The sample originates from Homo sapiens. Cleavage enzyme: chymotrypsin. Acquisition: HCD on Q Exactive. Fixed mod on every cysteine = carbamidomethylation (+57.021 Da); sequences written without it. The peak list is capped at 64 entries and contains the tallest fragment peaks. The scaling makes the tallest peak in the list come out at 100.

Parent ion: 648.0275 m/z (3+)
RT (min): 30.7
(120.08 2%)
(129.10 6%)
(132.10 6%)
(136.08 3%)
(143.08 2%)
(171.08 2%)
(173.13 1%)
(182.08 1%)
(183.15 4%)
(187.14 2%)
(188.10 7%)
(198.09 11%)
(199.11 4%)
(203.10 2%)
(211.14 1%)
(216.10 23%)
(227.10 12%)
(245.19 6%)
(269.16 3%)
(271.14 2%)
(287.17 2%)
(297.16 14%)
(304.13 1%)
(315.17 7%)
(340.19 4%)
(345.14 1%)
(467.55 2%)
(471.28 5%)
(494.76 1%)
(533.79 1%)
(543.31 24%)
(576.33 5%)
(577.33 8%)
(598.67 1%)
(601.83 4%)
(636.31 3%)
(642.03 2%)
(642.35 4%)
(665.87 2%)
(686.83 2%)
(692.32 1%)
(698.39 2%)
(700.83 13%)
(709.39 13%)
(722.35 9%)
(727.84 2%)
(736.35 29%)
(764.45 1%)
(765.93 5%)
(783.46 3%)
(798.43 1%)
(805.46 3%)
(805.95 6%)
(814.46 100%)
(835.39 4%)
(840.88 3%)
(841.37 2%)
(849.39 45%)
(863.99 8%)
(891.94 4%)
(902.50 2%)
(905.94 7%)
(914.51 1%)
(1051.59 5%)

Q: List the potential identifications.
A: NTVPISKGSRPIDTSRLT
Reliability: 99%
Could also be: none found

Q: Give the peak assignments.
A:
  183.15 int PI-CO
  188.10 a2+
  198.09 b2-H2O+
  211.14 int PI
  216.10 b2+
  287.17 a3+
  297.16 b3-H2O+
  315.17 b3+
  543.31 y15+++
  576.33 y16+++
  577.33 y5+
  601.83 y11++
  642.35 p-NH3+++
  665.87 y12++
  709.39 y13++
  765.93 y14++
  805.46 y15-H2O++
  805.95 y15-NH3++
  814.46 y15++
  863.99 y16++
  902.50 y8+
  914.51 y17++